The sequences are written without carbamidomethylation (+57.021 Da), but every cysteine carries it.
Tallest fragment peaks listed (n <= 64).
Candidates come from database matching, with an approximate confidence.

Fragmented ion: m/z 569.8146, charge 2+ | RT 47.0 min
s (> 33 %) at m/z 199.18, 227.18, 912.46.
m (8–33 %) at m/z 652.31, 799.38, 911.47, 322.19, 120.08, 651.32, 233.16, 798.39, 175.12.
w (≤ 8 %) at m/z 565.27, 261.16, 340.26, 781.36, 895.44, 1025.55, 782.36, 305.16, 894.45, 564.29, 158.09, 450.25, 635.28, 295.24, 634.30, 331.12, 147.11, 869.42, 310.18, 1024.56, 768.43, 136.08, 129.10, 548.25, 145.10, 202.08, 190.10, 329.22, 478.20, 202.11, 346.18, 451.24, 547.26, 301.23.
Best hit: IILFSNQ[+0.9840]FR - 0.65; alternatively IILFSN[+0.9840]QFR - 0.30
Same sequence; the site is what is uncertain.
Protein's organism: Homo sapiens
Neutral mass: 1137.615 Da
Fragment ions (top candidate): a2 199.18 | b2 227.18 | y7 912.46 | y5 652.31 | y6 799.38 | y2 322.19 | Imm-F 120.08 | internal LF-CO 233.16 | y1 175.12 | y4 565.27 | internal LF 261.16 | b3 340.26 | y6-H2O 781.36 | y7-NH3 895.44 | y8 1025.55 | y6-NH3 782.36 | y2-NH3 305.16 | y7-H2O 894.45 | y1-NH3 158.09 | y5-NH3 635.28 | y5-H2O 634.30 | internal SNQ[+0.9840] 331.12 | y4-NH3 548.25 | internal SN 202.08 | internal FSNQ[+0.9840] 478.20 | y3 451.24 | y4-H2O 547.26

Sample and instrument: The biological source of the sample is Homo sapiens. Protease used: trypsin. Peptides were fragmented with HCD.